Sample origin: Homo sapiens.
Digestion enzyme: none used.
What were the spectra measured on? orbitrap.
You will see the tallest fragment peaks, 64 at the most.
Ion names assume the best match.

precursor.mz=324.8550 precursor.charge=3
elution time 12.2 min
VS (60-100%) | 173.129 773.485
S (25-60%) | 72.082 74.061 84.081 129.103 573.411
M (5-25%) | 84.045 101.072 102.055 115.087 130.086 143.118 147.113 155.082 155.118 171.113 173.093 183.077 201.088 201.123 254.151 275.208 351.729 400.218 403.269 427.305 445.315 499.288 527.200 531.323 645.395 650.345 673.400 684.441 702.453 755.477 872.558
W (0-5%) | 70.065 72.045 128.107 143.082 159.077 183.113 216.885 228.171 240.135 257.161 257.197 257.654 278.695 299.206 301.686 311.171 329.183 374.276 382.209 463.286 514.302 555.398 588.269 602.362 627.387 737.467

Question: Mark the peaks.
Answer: y1 at 147.113, y1++ at 74.061, y4 at 403.269, y5 at 531.323, y6 at 602.362, y6++ at 301.686, y7 at 673.400, b2 at 201.088, y1-H2O at 129.103, y1-NH3 at 130.086, y2-NH3 at 201.123, y5-NH3 at 514.302, y5-NH3++ at 257.654, b2-H2O at 183.077, a1 at 102.055, a2 at 173.093, internal-GKA at 257.161, Imm-V at 72.082, Imm-E-H2O at 84.045, Imm-K-NH3 at 84.081, Imm-Q at 101.072

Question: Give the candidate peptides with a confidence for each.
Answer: EAVAAQGKAK
Estimated confidence: 0.95
Probable second peptide in the scan: TVAEKAVKK (3+, m/z 325.21): y2 at 275.208, y3 at 374.276, y4 at 445.315, y5 at 573.411, y6 at 702.453, y7 at 773.485, y8 at 872.558